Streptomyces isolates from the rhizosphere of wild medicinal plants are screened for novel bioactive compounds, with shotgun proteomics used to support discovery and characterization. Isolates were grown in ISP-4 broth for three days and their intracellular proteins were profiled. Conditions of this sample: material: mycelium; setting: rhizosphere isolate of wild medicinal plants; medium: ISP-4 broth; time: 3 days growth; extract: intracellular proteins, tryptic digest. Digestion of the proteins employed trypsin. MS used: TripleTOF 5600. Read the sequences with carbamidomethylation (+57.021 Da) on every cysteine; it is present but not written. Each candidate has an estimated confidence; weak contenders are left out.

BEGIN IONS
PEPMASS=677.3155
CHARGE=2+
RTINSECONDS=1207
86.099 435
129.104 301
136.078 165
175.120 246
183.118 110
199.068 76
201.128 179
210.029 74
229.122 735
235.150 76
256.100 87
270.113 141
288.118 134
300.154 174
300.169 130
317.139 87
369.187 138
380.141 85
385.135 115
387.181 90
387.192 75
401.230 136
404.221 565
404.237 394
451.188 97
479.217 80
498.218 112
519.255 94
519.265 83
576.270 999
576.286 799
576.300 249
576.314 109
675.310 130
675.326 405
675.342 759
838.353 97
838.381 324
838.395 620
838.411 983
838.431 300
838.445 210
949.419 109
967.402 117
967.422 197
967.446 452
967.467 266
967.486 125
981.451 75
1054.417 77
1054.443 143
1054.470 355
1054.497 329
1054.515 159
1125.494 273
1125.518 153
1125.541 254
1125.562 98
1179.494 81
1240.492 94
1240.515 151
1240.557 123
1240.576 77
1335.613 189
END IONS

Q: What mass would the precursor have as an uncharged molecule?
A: Multiplying (m/z − 1.00728) by 2 gives a neutral mass of 1352.616 Da.

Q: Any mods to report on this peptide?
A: No, none.

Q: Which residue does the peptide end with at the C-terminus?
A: It is arginine (R).

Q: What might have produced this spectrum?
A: LDASEYVGDASAR
Match probability: 99%

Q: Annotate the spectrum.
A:
  576.27 y6
  838.41 y8
  675.34 y7
  229.12 b2
  404.22 y4
  967.45 y9
  86.10 immonium L/I
  1054.47 y10
  175.12 y1
  300.15 b3
  136.08 immonium Y
  1125.52 y11
  288.12 internal-ASE
  1240.56 y12
  498.22 b5-18
  949.42 y9-18
  519.26 y5
  1179.49 b12
  479.22 internal-SEYV
  387.19 b4

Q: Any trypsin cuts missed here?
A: The peptide contains none.